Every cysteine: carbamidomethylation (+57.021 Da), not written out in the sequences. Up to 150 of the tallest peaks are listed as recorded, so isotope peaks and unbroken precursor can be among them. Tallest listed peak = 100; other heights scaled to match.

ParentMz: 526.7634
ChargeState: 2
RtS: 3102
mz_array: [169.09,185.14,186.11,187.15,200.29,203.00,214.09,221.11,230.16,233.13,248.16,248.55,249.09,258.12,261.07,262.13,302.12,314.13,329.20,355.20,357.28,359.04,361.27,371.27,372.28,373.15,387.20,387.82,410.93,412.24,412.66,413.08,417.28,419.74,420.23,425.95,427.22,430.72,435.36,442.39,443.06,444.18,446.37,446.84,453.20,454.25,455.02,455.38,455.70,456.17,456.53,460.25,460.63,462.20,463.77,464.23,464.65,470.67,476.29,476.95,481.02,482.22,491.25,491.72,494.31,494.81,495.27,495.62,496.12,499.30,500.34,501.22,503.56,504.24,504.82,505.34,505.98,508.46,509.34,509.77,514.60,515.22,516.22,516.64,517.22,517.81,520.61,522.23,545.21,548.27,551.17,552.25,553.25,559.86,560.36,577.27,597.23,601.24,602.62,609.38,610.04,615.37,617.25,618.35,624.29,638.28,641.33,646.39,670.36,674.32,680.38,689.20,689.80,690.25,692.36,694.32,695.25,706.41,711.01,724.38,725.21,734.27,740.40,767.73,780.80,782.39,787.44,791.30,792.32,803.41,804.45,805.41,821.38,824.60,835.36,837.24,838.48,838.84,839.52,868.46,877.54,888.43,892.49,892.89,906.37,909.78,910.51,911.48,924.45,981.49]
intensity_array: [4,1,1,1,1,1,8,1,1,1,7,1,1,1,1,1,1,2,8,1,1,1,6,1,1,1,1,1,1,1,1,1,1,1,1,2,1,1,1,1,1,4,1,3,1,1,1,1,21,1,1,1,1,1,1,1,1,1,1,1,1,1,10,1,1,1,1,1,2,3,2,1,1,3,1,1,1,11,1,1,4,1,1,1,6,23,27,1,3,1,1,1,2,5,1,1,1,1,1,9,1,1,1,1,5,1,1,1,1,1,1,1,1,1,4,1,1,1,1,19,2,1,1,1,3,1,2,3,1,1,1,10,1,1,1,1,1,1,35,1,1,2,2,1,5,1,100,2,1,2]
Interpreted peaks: 248.16 (y2 +TK), 361.27 (y3 +L), 508.46 (y4 +F), 609.38 (y5 +T), 724.38 (y6 +D), 839.52 (y7 +D), 910.51 (y8 +A), 455.70 (y8++), 214.09 (b3 +AAA), 329.20 (b4 +D), 444.18 (b5 +D), 545.21 (b6 +T), 692.36 (b7 +F), 805.41 (b8 +L), 906.37 (b9 +T), 446.84 (y8-H2O++), 888.43 (b9-H2O), 517.22 (a6), 491.25 (y9++ or y4-NH3), 517.81 (precursor-H2O++), 509.34 (y4 M+1), 725.21 (y6 M+1), 911.48 (y8 M+1)
Peptide candidates:
- AAADDTFLTK [high]
Calculated monoisotopic mass: 1051.5186 Da; Share of listed intensity explained: 66%; Bond coverage: 8 of 9; Protein match: Endoplasmic reticulum resident protein 29 (AB1Y20_015816, A0AB34JZJ9); Residues: 200-209; Precursor neutral mass: 1051.512 Da

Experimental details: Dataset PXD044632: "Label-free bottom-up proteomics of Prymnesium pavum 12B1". Sampled organism(s): Prymnesium parvum. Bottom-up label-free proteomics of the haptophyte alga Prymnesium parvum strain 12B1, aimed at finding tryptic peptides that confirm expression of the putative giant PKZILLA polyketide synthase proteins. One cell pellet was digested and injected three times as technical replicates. Sample conditions: strain: 12B1; material: lyophilized cell pellet; extract: tryptic peptides (urea/SDS lysate). Enzyme: trypsin. Spectra from Orbitrap Fusion, fragmentation method CID. Fragment masses are of low resolution, good to about 0.5 m/z.